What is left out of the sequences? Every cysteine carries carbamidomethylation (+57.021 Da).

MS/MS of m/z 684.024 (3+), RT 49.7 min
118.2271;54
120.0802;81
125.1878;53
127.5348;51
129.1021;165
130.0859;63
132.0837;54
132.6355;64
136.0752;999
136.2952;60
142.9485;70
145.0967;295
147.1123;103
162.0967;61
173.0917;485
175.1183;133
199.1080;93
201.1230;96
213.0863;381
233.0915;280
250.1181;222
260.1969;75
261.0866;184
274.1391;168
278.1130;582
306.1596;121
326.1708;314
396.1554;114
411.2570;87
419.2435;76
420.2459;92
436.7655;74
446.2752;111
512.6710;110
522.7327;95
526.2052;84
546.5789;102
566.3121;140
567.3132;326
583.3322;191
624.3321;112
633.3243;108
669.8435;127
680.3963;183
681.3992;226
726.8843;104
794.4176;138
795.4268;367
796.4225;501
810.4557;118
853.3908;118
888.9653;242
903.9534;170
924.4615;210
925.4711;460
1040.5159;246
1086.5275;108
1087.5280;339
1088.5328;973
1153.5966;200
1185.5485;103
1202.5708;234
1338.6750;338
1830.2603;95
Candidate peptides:
1. TATPDIIGQLDDNIHWIK (99%)
Bonds covered: 10 of 17 | Taxon: Prevotella intermedia | Observed mass: 2049.050 Da | Residues the ladder does not order: T1-A2, P4-I7, G8-Q9, N13-I14
What each peak is:
* 147.11 = y1 +K
* 260.20 = y2 +I
* 446.28 = y3 +W
* 583.33 = y4 +H
* 810.46 = y6 +NI
* 1040.52 = y8 +DD
* 1153.60 = y9 +L
* 1338.68 = y11 +GQ
* 669.84 = y11++
* 888.97 = y15++
* 173.09 = b2 +TA
* 274.14 = b3 +T
* 129.10 = y1-H2O
* 130.09 = y1-NH3
* 566.31 = y4-NH3
* 145.10 = a2
* 326.17 = internal PDI
* 624.33 = internal PDIIGQ

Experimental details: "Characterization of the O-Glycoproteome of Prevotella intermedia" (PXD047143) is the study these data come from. The sample derives from Prevotella intermedia ATCC 25611 = DSM 20706. The proteins had been digested by trypsin. MS used: Orbitrap Fusion Lumos.